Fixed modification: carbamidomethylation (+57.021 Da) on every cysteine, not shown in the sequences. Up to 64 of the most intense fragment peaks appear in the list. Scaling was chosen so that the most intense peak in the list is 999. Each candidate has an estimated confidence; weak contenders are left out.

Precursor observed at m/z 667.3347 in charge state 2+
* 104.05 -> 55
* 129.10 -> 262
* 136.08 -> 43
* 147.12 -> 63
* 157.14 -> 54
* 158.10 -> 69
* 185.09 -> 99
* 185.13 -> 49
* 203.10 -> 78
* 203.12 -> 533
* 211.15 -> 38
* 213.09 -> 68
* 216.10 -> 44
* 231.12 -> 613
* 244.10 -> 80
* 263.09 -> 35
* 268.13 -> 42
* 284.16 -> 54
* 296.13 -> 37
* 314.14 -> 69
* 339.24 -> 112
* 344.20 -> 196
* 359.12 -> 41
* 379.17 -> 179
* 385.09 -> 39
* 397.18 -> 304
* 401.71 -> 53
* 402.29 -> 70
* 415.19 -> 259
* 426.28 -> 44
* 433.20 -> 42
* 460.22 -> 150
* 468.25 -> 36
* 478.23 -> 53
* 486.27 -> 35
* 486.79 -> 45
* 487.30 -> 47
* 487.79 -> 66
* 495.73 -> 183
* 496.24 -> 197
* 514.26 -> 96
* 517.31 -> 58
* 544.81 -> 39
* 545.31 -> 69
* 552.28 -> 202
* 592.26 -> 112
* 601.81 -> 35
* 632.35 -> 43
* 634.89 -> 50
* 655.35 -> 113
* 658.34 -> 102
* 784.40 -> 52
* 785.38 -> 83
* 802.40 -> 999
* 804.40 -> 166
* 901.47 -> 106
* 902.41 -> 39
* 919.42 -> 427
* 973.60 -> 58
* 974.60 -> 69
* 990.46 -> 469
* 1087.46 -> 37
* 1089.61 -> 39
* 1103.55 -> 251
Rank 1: ETTTVPLKSNDE
Confidence in the match: 0.90
Modifications: none
Error: +10.5 ppm
Share of listed intensity explained: 29%
Backbone bonds with an ion: 4 of 11
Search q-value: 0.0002
Neutral mass: 1332.655 Da
Stretches of unproven order: E1-T4, P6-L7, K8-N10, D11-E12
Peak labels: y7 = 802.40, b4-H2O = 415.19, int(PLKSND) = 655.35, int(PLK) = 339.24, y5 = 592.26, y8 = 901.47, b5-H2O = 514.26, y7-NH3 = 785.38, a2 = 203.10, b3-H2O = 314.14, b2-H2O = 213.09, y7++ = 401.71, y7-H2O = 784.40, int(PLKS) = 426.28, b4 = 433.20, y3-H2O = 359.12, y2 = 263.09

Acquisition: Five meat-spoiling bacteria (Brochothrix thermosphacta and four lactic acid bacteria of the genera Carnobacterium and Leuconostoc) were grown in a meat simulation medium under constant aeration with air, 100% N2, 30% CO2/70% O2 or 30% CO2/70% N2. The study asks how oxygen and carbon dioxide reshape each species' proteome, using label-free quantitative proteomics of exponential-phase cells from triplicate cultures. Sample details: material: bacterial cells; medium: meat simulation medium; time: exponential growth phase. Digestion enzyme: trypsin. How were the spectra acquired? On Q Exactive HF-X, using HCD.